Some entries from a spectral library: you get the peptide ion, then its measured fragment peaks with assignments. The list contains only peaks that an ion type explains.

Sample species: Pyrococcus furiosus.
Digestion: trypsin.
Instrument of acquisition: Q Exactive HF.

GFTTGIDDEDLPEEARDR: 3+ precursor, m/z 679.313
```
(112.0876, 135) imm(R-17)
(120.0809, 793) imm(F)
(143.1167, 82) internal-GI-28
(158.0907, 72) y1-17
(171.1126, 71) internal-GI
(175.1191, 775) y1
(177.1021, 1000) a2
(185.0913, 198) internal-TT-18
(203.1009, 62) internal-TT
(205.0970, 326) b2
(288.1361, 83) b3-18
(428.1990, 69) y7-17^2
(436.7140, 91) y7^2
(493.2557, 878) y8^2
(615.2914, 272) y10^2
(672.8009, 322) y11^2
(730.3153, 305) y12^2
(730.8144, 329) y12^2+i
(786.8635, 67) y13^2
(815.3701, 494) y14^2
(815.8709, 553) y14^2+i
(855.3954, 111) y7-17
(865.8890, 282) y15^2
(866.3857, 344) y15^2+i
(916.4188, 81) y16^2
```
Estimated confidence: 99%